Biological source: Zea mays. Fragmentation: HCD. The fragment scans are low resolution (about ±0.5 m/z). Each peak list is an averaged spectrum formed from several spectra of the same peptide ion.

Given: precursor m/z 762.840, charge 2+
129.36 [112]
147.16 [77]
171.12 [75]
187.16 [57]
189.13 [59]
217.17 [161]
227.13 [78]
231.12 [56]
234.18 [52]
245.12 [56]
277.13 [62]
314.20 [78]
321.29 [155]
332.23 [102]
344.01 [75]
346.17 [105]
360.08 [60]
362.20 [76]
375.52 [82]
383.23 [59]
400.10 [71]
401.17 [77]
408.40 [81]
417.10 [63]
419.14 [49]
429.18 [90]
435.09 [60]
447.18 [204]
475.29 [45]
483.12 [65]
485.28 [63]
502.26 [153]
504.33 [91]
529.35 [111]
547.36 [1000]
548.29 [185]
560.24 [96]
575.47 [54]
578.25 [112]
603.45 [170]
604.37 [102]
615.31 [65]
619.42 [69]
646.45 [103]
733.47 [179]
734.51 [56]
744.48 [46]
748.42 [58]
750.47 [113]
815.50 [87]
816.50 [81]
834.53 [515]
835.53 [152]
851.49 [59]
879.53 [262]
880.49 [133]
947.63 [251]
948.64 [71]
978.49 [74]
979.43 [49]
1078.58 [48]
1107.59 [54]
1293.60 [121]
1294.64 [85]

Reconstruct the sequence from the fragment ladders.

The neutral mass of the precursor (m/z 762.840, 2+) is 1523.665 Da.

y-ion ladder, read starting at the C-terminus, from H2O plus a proton (19.018):
y1 147.16: +128.14 = K/Q
y2 234.18: +87.02 = S
y3 321.29: +87.11 = S
y5 547.36: +226.07 = a gap consistent with E + P, or L/I + L/I
y6 646.45: +99.09 = V
y7 733.47: +87.02 = S
y8 834.53: +101.06 = T
y9 947.63: +113.10 = L/I
y10 1078.58: +130.95 = M
What remains between the final y ion and the whole peptide (MH+)? 446.09 = a gap of unknown composition

Series: b; read from: N-terminus; start: a proton (1.007):
b2 217.17: +216.16 = a gap consistent with C + L/I, or D + T, or E + S
b3 332.23: +115.06 = D
b4 447.18: +114.95 = D
b5 578.25: +131.07 = M
b? 879.53: +301.28 = a gap consistent with D + W
b? 978.49: +98.96 = V

Reading, N- to C-terminus: <216.16>DDMLTSV<226.07>SS(K/Q) (unresolved stretches are given as masses). Each L may be isoleucine.

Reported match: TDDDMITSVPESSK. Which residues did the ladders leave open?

- TD: calculated 216.075, observed 216.16
- PE: calculated 226.095, observed 226.07
Calculated mass 1523.666 Da; observed 1523.665 Da.

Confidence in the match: firm, 99%
Labelled peaks: 147.16 y1, 189.13 a2, 217.17 b2, 234.18 y2, 314.20 b3-H2O, 321.29 y3, 332.23 b3, 419.14 a4, 429.18 b4-H2O, 447.18 b4, 529.35 y5-H2O, 547.36 y5, 548.29 y5 isotope, 560.24 b5-H2O, 578.25 b5, 646.45 y6, 733.47 y7, 734.51 y7 isotope, 834.53 y8, 835.53 y8 isotope, 851.49 a8, 879.53 b8, 880.49 b8 isotope, 947.63 y9, 948.64 y9 isotope, 978.49 b9, 979.43 b9 isotope, 1078.58 y10